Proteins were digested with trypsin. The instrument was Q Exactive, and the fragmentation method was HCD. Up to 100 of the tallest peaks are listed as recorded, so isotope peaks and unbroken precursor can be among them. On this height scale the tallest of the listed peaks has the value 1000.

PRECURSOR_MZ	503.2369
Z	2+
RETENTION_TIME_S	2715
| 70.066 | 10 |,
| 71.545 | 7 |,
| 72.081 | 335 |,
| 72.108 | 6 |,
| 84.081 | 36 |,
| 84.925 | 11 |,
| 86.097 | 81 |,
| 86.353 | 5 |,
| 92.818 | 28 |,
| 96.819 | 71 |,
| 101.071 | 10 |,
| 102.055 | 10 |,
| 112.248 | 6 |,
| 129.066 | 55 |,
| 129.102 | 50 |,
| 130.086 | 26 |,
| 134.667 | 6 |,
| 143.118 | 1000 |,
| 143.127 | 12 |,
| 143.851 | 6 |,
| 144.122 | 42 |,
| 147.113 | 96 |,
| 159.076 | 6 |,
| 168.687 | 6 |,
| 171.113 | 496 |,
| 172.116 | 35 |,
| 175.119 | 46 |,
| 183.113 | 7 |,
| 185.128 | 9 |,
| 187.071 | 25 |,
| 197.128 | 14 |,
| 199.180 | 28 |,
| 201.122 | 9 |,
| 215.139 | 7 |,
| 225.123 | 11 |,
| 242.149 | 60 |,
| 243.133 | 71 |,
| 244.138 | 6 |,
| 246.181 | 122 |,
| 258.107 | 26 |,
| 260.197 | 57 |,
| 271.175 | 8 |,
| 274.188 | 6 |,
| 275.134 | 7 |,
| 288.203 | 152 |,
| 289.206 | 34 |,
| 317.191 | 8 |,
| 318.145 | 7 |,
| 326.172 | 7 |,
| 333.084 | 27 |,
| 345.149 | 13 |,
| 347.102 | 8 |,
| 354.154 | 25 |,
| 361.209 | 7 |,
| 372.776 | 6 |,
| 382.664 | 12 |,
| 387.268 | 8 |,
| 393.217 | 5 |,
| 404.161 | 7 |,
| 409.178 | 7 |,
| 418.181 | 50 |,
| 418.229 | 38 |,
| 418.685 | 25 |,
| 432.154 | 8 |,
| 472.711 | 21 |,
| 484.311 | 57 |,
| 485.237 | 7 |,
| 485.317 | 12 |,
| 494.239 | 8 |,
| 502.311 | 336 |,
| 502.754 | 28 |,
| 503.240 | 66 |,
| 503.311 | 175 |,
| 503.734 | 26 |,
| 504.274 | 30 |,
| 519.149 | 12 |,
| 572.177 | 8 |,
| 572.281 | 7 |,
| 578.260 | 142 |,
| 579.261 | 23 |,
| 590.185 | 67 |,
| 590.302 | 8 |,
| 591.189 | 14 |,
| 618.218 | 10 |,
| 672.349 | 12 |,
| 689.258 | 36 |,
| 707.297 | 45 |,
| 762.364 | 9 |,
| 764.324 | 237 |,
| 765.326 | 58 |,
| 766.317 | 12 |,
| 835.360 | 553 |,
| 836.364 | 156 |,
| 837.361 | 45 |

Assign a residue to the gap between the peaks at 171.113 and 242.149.
The spacing comes out at 71.036. That corresponds to alanine (A), residue mass 71.037.

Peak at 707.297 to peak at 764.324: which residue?
The gap is 57.027, which matches glycine (G), residue mass 57.021.

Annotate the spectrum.
ion	m/z
y1	147.113
y2	246.181
y3	361.209
y4	418.229
y5	578.260
y6	707.297
y6(2+)	354.154
y7	764.324
y7(2+)	382.664
y8	835.360
y8(2+)	418.181
b2	171.113
b3	242.149
y1-H2O	129.102
y1-NH3	130.086
y6-H2O(2+)	345.149
y8-H2O(2+)	409.178
a2	143.118
precursor(2+)	503.240
AG-CO internal	101.071
AG internal	129.066
GE-CO internal	159.076
GE internal	187.071
AGE internal	258.107
C(cam)GD internal	333.084
GEC(cam) internal	347.102
C(cam)GDV internal	432.154
immonium V	72.081
immonium K-NH3	84.081
immonium E	102.055
a2 iso1	144.122
b2 iso1	172.116
y8(2+) iso1	418.685
y5 iso1	579.261
y7 iso1	765.326
y8 iso1	836.364
y8 iso2	837.361

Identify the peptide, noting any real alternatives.
AVAGEC(cam)GDVK
Probability correct: 0.99
Competing matches: n/a

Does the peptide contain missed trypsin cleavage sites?
It has none.

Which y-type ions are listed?
y1, y2, y3, y4, y5, y6, y7 and y8.